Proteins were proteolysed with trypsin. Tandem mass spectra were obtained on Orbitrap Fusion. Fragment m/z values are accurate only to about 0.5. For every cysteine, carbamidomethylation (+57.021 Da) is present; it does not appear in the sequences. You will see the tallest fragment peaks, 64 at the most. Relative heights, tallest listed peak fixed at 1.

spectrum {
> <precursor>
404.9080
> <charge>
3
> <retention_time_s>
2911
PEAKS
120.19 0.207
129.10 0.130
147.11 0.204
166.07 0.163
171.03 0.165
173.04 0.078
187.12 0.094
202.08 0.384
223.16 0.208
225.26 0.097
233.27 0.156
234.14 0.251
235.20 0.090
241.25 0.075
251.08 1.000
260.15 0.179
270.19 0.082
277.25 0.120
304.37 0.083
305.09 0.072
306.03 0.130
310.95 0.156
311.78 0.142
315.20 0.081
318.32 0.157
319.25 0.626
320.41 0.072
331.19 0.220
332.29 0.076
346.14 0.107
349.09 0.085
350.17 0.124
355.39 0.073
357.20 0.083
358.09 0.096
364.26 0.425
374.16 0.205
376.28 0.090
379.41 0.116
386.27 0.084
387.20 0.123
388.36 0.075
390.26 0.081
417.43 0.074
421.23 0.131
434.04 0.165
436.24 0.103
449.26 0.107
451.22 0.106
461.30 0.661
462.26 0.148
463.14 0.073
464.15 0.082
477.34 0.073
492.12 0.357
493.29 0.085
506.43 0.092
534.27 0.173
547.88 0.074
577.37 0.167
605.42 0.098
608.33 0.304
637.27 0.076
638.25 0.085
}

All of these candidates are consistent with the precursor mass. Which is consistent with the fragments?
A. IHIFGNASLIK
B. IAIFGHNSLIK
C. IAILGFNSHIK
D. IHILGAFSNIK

Choose D, IHILGAFSNIK.

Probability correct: 99%
Fragment assignments: b2 at 251.08; y4 at 461.30; b3 at 364.26; y5 at 608.33; a2 at 223.16; immonium F at 120.19; y3 at 374.16; y1 at 147.11; y2 at 260.15; b5 at 534.27; y4 M+1 at 462.26; y1-H2O at 129.10; b6 at 605.42; y3-NH3 at 357.20